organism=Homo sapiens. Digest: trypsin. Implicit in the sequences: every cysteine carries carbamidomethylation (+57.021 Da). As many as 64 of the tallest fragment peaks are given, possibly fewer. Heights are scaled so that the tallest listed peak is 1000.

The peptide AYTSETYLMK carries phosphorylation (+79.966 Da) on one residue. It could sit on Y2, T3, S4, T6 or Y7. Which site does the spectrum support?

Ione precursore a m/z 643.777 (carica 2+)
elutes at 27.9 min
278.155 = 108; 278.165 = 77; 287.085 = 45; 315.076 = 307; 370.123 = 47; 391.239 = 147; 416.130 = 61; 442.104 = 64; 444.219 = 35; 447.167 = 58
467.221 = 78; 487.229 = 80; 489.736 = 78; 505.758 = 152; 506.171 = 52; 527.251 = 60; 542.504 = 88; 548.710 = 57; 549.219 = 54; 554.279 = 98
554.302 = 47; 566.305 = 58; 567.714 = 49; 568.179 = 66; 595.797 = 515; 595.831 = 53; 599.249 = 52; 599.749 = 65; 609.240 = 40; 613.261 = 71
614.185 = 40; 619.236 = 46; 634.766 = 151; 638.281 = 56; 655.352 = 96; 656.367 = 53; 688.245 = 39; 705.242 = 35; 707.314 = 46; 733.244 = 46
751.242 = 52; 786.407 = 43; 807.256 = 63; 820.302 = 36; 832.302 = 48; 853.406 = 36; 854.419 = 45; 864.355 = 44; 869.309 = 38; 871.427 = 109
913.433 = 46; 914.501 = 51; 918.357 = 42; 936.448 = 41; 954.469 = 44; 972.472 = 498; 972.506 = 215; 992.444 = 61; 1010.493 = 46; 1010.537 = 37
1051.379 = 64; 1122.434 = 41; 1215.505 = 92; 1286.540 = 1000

Y2 carries the modification: AY(+79.97)TSETYLMK. Checked against b2 at 315.076 and y8 at 972.472: Y2 fits, no fit for T3. Compatible with b2 at 315.076, y7 at 871.427 and y8 at 972.472: Y2. Not compatible: S4. ion(s): b2 at 315.076, y7 at 871.427 and y8 at 972.472 | fits: Y2 | does not fit: T6.

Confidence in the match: confident
Identified fragments: y2 278.155, b2 315.076, y3 391.239, y4 554.302, y9-18(2+) 599.249, y9-17(2+) 599.749, b5-18 614.185, p-18(2+) 634.766, y5 655.352, b6 733.244, y7 871.427, y8-18 954.469, y8 972.472, b9-18 1122.434, y9 1215.505, p 1286.540